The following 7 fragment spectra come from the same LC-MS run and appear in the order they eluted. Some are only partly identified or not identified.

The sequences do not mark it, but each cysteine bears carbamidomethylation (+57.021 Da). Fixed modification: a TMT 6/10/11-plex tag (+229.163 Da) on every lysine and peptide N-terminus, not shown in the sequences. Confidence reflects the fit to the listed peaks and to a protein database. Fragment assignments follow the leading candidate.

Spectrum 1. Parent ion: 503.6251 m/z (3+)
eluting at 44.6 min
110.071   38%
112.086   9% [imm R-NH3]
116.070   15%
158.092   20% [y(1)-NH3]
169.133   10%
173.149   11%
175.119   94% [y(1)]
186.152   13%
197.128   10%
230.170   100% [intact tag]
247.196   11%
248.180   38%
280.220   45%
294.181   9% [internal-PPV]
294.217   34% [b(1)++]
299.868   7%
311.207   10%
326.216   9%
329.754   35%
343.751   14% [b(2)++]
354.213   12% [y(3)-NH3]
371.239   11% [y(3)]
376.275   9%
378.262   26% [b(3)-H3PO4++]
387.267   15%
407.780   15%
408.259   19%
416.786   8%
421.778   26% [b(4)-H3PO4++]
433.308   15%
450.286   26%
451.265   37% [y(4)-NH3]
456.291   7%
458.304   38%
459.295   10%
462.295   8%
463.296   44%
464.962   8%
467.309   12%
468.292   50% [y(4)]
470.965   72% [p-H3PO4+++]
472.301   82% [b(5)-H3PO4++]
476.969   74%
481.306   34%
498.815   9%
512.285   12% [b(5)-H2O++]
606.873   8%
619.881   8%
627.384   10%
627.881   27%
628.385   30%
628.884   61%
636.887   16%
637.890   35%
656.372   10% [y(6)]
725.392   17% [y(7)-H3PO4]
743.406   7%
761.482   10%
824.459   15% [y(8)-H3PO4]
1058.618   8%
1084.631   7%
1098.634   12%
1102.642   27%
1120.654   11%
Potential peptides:
  KVS(+79.97)STPPVR 85%
  KVSS(+79.97)TPPVR 10%

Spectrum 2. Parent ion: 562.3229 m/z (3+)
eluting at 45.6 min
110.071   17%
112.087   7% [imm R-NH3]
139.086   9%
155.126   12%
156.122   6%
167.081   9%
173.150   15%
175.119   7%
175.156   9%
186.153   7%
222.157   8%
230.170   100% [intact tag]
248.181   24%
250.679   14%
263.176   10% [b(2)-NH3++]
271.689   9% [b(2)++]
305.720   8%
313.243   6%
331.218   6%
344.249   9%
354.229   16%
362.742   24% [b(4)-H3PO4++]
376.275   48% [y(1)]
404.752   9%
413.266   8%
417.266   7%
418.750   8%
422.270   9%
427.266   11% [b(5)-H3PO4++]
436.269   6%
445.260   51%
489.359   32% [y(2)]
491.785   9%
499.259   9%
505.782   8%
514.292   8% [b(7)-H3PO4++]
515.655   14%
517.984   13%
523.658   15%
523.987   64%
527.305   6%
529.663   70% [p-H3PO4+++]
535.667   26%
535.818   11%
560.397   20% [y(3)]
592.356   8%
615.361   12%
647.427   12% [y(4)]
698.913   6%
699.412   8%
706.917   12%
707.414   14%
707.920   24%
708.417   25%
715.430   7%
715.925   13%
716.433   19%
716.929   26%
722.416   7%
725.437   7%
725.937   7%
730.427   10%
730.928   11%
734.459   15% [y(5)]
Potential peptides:
  RRLS(+79.97)ESSALK 95%

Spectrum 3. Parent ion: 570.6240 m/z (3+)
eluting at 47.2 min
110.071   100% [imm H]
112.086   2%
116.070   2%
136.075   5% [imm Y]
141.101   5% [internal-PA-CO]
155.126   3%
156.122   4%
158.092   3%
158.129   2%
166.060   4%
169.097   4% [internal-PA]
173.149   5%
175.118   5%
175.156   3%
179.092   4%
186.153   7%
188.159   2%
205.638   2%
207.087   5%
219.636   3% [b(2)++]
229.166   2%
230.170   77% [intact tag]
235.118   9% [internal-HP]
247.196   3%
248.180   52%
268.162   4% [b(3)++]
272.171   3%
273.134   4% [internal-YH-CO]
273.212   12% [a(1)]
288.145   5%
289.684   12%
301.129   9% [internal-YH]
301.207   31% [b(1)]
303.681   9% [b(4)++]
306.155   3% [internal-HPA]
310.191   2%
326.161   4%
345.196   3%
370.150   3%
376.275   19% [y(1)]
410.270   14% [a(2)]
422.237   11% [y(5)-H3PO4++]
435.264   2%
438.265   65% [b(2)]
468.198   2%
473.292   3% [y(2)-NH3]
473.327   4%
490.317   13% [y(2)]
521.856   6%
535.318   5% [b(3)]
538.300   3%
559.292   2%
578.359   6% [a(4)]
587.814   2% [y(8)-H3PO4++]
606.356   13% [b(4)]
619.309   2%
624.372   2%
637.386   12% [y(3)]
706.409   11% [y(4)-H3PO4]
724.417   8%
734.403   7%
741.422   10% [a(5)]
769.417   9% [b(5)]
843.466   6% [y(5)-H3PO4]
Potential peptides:
  AHPAYHS(+79.97)FNK 99%

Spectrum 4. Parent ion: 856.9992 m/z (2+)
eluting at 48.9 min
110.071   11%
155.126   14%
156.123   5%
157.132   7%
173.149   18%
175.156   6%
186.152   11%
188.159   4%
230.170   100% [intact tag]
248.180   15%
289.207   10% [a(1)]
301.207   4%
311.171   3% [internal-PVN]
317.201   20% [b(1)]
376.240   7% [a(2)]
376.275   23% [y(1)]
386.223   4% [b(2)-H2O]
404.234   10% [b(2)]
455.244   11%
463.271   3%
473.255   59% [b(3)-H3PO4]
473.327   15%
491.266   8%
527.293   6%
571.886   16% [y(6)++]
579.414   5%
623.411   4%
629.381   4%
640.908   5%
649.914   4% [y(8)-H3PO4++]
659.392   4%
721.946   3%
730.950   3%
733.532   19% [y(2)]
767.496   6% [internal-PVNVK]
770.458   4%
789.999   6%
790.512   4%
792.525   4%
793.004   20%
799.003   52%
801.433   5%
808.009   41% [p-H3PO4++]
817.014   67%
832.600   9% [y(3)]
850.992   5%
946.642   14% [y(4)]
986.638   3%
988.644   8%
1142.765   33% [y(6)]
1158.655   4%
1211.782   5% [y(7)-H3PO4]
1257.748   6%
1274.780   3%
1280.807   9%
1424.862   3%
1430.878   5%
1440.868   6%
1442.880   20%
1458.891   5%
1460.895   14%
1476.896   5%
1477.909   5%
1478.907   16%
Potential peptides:
  SSS(+79.97)PVNVKK 99%

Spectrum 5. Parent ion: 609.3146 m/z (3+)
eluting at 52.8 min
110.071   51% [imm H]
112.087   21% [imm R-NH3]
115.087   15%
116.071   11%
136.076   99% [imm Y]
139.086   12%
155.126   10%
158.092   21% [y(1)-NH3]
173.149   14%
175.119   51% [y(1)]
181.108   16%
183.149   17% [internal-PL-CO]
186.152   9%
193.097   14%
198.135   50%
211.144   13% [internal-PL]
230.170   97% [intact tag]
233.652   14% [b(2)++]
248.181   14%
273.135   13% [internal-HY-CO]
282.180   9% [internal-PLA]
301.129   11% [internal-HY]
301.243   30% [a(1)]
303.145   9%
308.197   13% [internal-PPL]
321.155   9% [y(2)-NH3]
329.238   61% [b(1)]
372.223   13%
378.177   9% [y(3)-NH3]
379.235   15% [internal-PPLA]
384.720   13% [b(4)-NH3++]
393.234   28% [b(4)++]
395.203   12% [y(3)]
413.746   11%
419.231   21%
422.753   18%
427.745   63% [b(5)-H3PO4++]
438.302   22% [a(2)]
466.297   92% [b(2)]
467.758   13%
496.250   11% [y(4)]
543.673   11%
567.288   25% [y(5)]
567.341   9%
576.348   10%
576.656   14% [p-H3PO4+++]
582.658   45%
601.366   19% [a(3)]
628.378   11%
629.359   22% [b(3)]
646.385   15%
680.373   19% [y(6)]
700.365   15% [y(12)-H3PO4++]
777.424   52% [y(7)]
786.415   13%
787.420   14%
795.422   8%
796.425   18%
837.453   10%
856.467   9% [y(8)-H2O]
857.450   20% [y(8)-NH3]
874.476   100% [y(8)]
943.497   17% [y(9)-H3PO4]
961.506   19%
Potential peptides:
  VHYRS(+79.97)PPLATGYR 99%

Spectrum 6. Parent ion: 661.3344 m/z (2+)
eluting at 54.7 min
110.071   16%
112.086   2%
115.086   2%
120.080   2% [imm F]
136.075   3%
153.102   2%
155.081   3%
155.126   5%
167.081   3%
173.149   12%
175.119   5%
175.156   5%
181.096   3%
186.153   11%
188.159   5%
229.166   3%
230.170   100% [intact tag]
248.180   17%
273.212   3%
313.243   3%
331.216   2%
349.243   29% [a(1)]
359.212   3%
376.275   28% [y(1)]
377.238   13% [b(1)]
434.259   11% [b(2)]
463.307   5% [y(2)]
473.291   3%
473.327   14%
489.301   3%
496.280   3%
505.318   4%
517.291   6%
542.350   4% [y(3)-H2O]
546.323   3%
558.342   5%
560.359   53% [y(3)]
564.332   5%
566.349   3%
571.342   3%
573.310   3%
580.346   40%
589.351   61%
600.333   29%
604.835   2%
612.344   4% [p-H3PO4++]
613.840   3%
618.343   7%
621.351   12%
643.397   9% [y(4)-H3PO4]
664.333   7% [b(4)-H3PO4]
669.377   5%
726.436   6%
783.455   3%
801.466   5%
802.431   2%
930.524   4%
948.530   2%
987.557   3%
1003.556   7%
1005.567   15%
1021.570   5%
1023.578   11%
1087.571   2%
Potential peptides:
  FGM(+15.99)T(+79.97)PSK 99%

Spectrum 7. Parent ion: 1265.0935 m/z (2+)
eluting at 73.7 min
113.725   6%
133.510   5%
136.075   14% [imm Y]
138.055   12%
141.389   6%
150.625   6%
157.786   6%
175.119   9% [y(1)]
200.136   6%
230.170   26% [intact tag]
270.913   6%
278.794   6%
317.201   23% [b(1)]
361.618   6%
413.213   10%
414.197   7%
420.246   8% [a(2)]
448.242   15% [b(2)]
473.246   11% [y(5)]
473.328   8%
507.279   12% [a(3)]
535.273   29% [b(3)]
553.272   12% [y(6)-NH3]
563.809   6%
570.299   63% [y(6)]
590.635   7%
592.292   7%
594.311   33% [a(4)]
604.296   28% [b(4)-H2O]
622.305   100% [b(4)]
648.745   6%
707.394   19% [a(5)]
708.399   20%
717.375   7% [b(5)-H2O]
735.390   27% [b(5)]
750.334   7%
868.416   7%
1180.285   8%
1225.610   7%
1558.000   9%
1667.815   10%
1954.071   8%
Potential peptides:
  SMSSIPPYPASSLASSS(+79.97)PPGSGR 55%
  SMSSIPPYPASS(+79.97)LASSSPPGSGR 5%
  SMSSIPPYPASSLAS(+79.97)SSPPGSGR 5%
  SMSSIPPYPAS(+79.97)SLASSSPPGSGR 5%
  none of these 30%

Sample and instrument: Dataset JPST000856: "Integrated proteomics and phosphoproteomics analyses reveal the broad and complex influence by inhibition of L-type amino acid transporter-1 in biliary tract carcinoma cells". Sample source (organism): Homo sapiens. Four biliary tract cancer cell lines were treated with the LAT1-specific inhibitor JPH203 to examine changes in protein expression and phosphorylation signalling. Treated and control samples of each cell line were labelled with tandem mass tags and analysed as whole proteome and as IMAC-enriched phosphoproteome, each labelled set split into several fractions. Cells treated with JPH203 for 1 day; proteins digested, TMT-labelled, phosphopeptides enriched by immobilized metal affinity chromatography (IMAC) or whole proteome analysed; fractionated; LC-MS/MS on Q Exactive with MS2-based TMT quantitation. Sample details: strain: HuCCT1; material: biliary tract cancer cells; extract: IMAC phosphopeptide enrichment. The protease used was trypsin. Measurements were performed with Q Exactive as the instrument.